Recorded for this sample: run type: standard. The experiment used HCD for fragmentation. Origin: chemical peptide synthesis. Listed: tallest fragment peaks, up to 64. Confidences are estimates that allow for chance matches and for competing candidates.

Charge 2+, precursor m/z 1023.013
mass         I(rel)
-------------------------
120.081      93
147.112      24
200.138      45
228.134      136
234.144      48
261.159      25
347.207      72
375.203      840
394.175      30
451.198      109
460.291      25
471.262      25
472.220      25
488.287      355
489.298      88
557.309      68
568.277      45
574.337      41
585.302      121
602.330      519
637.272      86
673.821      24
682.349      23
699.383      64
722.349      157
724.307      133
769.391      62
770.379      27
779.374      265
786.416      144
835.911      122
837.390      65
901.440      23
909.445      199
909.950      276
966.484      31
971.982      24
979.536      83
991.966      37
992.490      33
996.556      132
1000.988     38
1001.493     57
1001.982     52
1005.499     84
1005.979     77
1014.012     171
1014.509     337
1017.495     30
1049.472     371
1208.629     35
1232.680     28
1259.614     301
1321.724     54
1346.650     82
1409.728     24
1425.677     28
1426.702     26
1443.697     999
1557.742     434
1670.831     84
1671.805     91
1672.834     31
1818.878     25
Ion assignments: y1+ (147.112); y2+ (234.144); y3+ (394.175); y4+ (451.198); y5+ (637.272); y6+ (724.307); y7+ (837.390); y9+ (1049.472); y11+ (1259.614); y12+ (1346.650); y12++ (673.821); y13+ (1443.697); y13++ (722.349); y14+ (1557.742); y14++ (779.374); y15+ (1670.831); y15++ (835.911); y16++ (909.445); b2+ (228.134); b3+ (375.203); b4+ (488.287); b5+ (602.330); b6+ (699.383); b7+ (786.416); b9+ (996.556); b11+ (1208.629); b12+ (1321.724); y13-H2O+ (1425.677); b4-NH3+ (471.262); b5-NH3+ (585.302); b6-NH3+ (682.349); b7-NH3+ (769.391); b9-NH3+ (979.536); a2+ (200.138); a3+ (347.207); a4+ (460.291); a5+ (574.337); parent-H2O++ (1014.012); parent-NH3++ (1014.509); int(LF) (261.159); Imm-F (120.081); y16++ 13C (909.950)
Putative peptide: NLFINPSPLPDLSWGC[Carbamidomethyl]SK [99%]
PTMs: carbamidomethylation on C16 | Formula: C93H141N23O27S | Calculated monoisotopic mass: 2044.0088 Da | Backbone bonds with an ion: 14 of 17